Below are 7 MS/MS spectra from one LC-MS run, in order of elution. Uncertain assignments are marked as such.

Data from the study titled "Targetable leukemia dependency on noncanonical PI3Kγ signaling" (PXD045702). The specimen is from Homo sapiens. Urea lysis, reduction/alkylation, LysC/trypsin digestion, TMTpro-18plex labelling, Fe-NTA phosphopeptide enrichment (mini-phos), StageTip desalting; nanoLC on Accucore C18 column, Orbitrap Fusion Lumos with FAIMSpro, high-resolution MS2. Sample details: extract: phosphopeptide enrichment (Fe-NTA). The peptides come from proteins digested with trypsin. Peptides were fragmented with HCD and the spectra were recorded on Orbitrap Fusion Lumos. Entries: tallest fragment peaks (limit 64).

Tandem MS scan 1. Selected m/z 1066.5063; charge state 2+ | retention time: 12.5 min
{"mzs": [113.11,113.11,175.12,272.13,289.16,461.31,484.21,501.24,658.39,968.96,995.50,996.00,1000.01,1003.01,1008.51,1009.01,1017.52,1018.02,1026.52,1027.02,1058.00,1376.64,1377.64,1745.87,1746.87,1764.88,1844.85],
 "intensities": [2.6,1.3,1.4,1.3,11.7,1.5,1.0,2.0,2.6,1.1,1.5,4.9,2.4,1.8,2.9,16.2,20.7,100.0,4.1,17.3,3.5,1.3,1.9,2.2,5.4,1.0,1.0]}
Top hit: (tmtpro)-RQS(ph)SGSATNVASTPDNR (80%)
Precursor neutral mass: 2130.998 Da
Fragment matches:
y1: 175.12
y2-NH3: 272.13
y2: 289.16
b1: 461.31
y4-NH3: 484.21
y4: 501.24
b3-H3PO4: 658.39
parent-H3PO4++: 1017.52
parent-NH3++: 1058.00
y14: 1376.64
y14 isotope: 1377.64
b15-H3PO4: 1745.87

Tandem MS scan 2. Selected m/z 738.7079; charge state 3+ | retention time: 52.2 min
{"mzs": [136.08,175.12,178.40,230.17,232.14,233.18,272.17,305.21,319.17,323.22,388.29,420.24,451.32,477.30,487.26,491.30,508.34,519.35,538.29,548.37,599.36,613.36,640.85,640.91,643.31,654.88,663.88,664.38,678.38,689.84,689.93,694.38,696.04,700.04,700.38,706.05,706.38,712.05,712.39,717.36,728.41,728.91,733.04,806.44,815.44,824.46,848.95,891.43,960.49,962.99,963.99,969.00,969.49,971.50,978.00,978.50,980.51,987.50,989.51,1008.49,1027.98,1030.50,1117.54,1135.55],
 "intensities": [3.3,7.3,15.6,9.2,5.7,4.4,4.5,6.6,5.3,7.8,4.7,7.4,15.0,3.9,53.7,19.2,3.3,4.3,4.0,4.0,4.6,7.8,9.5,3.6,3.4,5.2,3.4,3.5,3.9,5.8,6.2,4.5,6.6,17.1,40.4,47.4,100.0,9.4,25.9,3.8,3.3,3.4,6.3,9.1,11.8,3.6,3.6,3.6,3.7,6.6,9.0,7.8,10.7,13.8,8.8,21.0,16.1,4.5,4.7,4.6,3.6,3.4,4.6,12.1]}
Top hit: (tmtpro)-DK(tmtpro)EPFTFSS(ph)PASGR (70%); alternatively (tmtpro)-DK(tmtpro)EPFT(ph)FSSPASGR (15%); alternatively (tmtpro)-DK(tmtpro)EPFTFS(ph)SPASGR (15%)
Precursor neutral mass: 2213.102 Da
Fragment matches under the best match:
y1: 175.12
y2: 232.14
tag ion: 305.21
y3: 319.17
b1: 420.24
y5: 487.26
b3++: 491.30
b5++: 613.36
y7-H3PO4: 643.31
b6-H2O++: 654.88
b6++: 663.88
b6++ isotope: 664.38
parent-H3PO4+++: 706.05
parent-H3PO4+++ isotope: 706.38
b7-H2O++: 728.41
b7-H2O++ isotope: 728.91
parent-NH3+++: 733.04
b9-H3PO4++: 815.44
y13-H3PO4++: 848.95
y9-H3PO4: 891.43
y11-H3PO4: 1135.55

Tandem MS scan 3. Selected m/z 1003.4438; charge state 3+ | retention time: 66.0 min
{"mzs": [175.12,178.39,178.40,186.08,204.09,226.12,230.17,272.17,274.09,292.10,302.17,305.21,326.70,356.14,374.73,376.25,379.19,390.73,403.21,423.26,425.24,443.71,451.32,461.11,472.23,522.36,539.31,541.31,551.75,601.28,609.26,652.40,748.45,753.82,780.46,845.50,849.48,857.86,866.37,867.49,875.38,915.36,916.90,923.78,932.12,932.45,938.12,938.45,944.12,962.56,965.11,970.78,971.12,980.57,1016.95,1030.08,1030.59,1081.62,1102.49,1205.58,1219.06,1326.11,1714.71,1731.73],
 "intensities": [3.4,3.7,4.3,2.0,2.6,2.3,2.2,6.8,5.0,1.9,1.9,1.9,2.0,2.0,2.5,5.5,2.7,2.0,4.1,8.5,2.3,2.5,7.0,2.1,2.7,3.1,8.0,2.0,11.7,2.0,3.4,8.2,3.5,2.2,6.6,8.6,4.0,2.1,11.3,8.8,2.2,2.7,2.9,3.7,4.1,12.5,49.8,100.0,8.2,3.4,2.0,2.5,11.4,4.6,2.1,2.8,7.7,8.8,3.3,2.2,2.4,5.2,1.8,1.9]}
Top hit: (tmtpro)-AYLQSITPQGYS(ph)DSEERES(ph)MPR (85%); alternatively (tmtpro)-AYLQSITPQGY(ph)SDSEERES(ph)MPR (10%)
Modified residues: a TMTpro tag on the N-terminus, phosphorylation on S12 and phosphorylation on S19 | Precursor neutral mass: 3007.310 Da | Order taken from the database: P8-S19
Fragment matches under the best match:
y1: 175.12
y2: 272.17
internal-SIT: 302.17
tag ion: 305.21
b1: 376.25
y6-H3PO4++: 379.19
y3: 403.21
y7-H3PO4++: 443.71
y4-H3PO4: 472.23
b2: 539.31
y9-H3PO4++: 551.75
y5-H3PO4: 601.28
y10-H3PO4++: 609.26
b3: 652.40
b4: 780.46
b5-H2O: 849.48
b5: 867.49
y15-H3PO4++: 915.36
b6-H2O: 962.56
parent-H3PO4+++: 970.78
b6: 980.57
b7: 1081.62
y9-H3PO4: 1102.49

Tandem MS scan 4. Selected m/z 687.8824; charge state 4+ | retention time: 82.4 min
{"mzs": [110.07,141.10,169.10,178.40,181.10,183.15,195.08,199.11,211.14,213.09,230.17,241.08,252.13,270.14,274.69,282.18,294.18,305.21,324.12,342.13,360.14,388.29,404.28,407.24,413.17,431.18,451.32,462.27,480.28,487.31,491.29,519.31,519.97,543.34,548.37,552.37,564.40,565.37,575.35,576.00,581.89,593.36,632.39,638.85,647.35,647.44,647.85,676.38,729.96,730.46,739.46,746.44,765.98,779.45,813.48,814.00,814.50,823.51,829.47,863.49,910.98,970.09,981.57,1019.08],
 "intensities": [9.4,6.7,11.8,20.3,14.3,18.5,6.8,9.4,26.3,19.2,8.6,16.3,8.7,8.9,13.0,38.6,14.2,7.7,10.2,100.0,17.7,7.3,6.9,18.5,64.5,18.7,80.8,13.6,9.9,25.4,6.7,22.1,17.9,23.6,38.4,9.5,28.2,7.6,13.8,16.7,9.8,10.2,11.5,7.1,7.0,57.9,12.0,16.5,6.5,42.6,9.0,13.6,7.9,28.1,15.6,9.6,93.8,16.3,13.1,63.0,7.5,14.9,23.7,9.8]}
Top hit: (ac)-SETAPLAPTIPAPAEK(tmtpro)T(ph)PVK(tmtpro) (85%)
Modified residues: acetylation on the N-terminus, a TMTpro tag on K16, phosphorylation on T17 and a TMTpro tag on K20 | Precursor neutral mass: 2747.500 Da | Order taken from the database: S1-T3, P5-A7, P8-I10, P11-A12, P13-T17, P18-V19
Fragment matches:
internal-AP-CO: 141.10
internal-AP: 169.10
internal-PT-H2O: 181.10
internal-PL-CO: 183.15
internal-PT: 199.11
internal-PL: 211.14
b2-H2O: 241.08
internal-TAP-H2O: 252.13
internal-TAP: 270.14
internal-APL: 282.18
tag ion: 305.21
b3-H2O: 342.13
b3: 360.14
b4-H2O: 413.17
b4: 431.18
y1: 451.32
internal-PLAPT: 480.28
y8+++: 519.97
y10+++: 576.00
y5-H3PO4++: 581.89
internal-PLAPTI: 593.36
y3: 647.44
y8-H3PO4++: 730.46
y9-H3PO4++: 765.98
y8++: 779.45
y10-H3PO4++: 814.50
y10++: 863.49
y13-H3PO4++: 970.09
y13++: 1019.08

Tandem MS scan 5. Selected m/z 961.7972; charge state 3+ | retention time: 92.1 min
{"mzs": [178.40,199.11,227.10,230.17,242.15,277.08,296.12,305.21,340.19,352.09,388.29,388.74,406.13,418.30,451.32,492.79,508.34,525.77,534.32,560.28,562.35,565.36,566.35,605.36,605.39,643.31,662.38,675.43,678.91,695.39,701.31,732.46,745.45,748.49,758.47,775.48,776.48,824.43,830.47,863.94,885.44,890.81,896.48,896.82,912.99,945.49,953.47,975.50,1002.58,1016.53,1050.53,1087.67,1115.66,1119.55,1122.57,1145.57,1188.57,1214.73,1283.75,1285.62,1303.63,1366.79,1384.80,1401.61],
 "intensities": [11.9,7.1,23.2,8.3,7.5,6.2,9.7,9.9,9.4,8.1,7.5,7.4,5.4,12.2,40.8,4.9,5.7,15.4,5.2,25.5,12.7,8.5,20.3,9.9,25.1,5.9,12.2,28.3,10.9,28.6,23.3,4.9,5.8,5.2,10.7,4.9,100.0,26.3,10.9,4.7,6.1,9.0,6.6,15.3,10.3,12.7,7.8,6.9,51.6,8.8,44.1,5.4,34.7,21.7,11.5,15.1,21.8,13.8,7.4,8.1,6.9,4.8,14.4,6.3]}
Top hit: (tmtpro)-LGSLTPEIVST(ph)PSS(ph)PEEEDK(tmtpro) (55%); alternatively (tmtpro)-LGSLTPEIVS(ph)TPSS(ph)PEEEDK(tmtpro) (40%)
Precursor neutral mass: 2882.370 Da
Fragment matches under the best match:
internal-TP: 199.11
internal-PE: 227.10
tag ion: 305.21
internal-PEI: 340.19
internal-PSS(ph): 352.09
b1: 418.30
y1: 451.32
y6++: 525.77
y7-H3PO4++: 560.28
b3: 562.35
y2: 566.35
b4: 675.43
y3: 695.39
y9++: 701.31
a5: 748.49
b5-H2O: 758.47
b5: 776.48
y4: 824.43
y5: 953.47
b7: 1002.58
y6: 1050.53
a8: 1087.67
b8: 1115.66
y7-H3PO4: 1119.55
b9: 1214.73
b10-H2O: 1283.75
y9-H3PO4: 1303.63
b11-H3PO4: 1384.80
y9: 1401.61

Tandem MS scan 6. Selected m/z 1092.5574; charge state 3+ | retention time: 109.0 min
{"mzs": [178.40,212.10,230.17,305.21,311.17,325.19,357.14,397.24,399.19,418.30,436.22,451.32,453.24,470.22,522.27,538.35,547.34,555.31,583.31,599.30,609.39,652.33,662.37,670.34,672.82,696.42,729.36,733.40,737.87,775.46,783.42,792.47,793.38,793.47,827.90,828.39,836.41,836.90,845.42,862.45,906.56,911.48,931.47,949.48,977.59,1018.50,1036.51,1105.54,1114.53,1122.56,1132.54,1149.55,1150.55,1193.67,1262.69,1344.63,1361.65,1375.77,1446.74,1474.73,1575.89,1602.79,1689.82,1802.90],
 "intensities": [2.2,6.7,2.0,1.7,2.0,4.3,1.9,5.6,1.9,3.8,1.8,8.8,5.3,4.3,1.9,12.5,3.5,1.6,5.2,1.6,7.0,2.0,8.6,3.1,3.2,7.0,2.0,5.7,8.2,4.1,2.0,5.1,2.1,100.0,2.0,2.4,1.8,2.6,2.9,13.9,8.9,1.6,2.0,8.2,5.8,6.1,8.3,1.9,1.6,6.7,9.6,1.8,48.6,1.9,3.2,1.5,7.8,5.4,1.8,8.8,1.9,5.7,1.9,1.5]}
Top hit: (tmtpro)-LEDAESSNPNLQSLLS(ph)TDALPSASK(tmtpro) (95%)
Modified residues: a TMTpro tag on the N-terminus, phosphorylation on S16 and a TMTpro tag on K25 | Precursor neutral mass: 3274.650 Da | Order taken from the database: P9-N10, L15-S16, T17-D18
Fragment matches:
internal-NP: 212.10
tag ion: 305.21
internal-PNL: 325.19
y5++: 397.24
b1: 418.30
y1: 451.32
internal-PNLQ: 453.24
y2: 538.35
b2: 547.34
y3: 609.39
b3: 662.37
y4: 696.42
b4: 733.40
y5-H2O: 775.46
y5: 793.47
b5: 862.45
y6: 906.56
b6-H2O: 931.47
b6: 949.48
y7: 977.59
b7-H2O: 1018.50
b7: 1036.51
a8: 1122.56
b8-H2O: 1132.54
b8: 1150.55
y9: 1193.67
y10-H3PO4: 1262.69
b10-NH3: 1344.63
b10: 1361.65
y11-H3PO4: 1375.77
a11: 1446.74
b11: 1474.73
y13-H3PO4: 1575.89
b12: 1602.79
b13: 1689.82
b14: 1802.90

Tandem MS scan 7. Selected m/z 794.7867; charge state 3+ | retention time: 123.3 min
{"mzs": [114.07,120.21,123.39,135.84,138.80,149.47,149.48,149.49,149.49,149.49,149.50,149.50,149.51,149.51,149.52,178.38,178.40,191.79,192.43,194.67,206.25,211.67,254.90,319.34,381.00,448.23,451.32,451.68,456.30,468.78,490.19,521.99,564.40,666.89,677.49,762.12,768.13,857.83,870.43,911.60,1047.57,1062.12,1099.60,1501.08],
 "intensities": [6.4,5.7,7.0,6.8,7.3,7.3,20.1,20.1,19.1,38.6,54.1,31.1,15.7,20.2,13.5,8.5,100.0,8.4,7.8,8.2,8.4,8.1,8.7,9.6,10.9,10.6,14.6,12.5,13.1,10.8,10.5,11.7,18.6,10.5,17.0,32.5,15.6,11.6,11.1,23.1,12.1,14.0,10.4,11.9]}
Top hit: (tmtpro)-VLS(ph)GEFQIVNPHLLK(tmtpro) (90%)
Modified residues: a TMTpro tag on the N-terminus, phosphorylation on S3 and a TMTpro tag on K15 | Precursor neutral mass: 2381.338 Da | Order taken from the database: V1-E5, F6-N10, P11-H12
Fragment matches:
y1: 451.32
y5++: 456.30
y2: 564.40
y3: 677.49
parent-H3PO4+++: 762.12
b5: 870.43
y5: 911.60
b7-H3PO4: 1047.57